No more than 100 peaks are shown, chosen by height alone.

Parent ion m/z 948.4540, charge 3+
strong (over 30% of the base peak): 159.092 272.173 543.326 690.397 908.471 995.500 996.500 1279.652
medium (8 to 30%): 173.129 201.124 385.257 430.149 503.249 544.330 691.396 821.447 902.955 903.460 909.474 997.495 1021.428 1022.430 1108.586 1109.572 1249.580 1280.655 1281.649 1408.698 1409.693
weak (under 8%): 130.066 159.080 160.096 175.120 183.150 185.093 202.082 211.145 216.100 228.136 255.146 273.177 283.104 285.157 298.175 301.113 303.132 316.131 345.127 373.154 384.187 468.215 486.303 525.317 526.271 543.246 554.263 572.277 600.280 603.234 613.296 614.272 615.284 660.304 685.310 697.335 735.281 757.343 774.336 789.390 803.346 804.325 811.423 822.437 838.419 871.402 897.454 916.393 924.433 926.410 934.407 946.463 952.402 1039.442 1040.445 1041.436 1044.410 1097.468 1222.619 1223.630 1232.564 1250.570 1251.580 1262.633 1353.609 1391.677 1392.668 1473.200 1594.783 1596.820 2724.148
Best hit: SISNTSSGSMSPLWEGNLSSMFGTLPR, confident
Modified residues: none
Calculated monoisotopic mass: 2842.3266 Da
Mass error: +4.8 ppm
Backbone bonds with an ion: 18 of 26
Protein: Cytohesin-interacting protein (CYTIP, O60759)
Location: 304-330
Taxon: Homo sapiens
Measured neutral mass: 2842.340 Da
Order not shown by the fragments: S1-I2, S3-T5, S6-M10, P12-L13
Matched peaks: 995.50 = y(9), 996.50 = y(9) M+1, 908.47 = y(8), 690.40 = y(6), 272.17 = y(2), 159.09 = imm. W, 1279.65 = y(12), 543.33 = y(5), 1408.70 = y(13), 1280.66 = y(12) M+1, 909.47 = y(8) M+1, 1108.59 = y(10), 821.45 = y(7), 173.13 = a(2), 385.26 = y(3), 997.50 = y(9) M+2, 503.25 = b(5), 691.40 = y(6) M+1, 201.12 = b(2), 1409.69 = y(13) M+1, 1021.43 = b(11)-H2O, 902.96 = y(16) 2+, 1281.65 = y(12) M+2, 1249.58 = b(13), 544.33 = y(5) M+1, 903.46 = y(16) 2+ M+1, 1022.43 = b(11)-H2O M+1, 934.41 = b(10)-H2O, 175.12 = y(1), 303.13 = int. SNT, 1262.63 = y(12)-NH3, 1391.68 = y(13)-NH3, 183.15 = int. PL-CO, 697.34 = int. PLWEGN, 216.10 = int. NT, 1223.63 = y(11) M+1, 952.40 = b(10), 1594.78 = y(14), 255.15 = y(2)-NH3, 316.13 = int. WE, 1232.56 = b(13)-NH3, 1039.44 = b(11), 211.15 = int. PL, 1222.62 = y(11), 525.32 = y(5)-H2O, 301.11 = int. EGN, 803.35 = b(9)-H2O, 1040.45 = b(11) M+1, 486.30 = y(4), 298.18 = int. SPL, 202.08 = int. SN, 228.14 = int. NL, 283.10 = int. EGN-H2O, 526.27 = int. PLWE, 384.19 = b(4)-H2O, 185.09 = int. SP, 572.28 = b(6)-H2O, 273.18 = y(2) M+1, 160.10 = imm. W M+1, 285.16 = int. GNL, 373.15 = int. WEG

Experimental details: Organism(s): Homo sapiens. Proteolysis was carried out with trypsin. The technique used to fragment the peptides was HCD.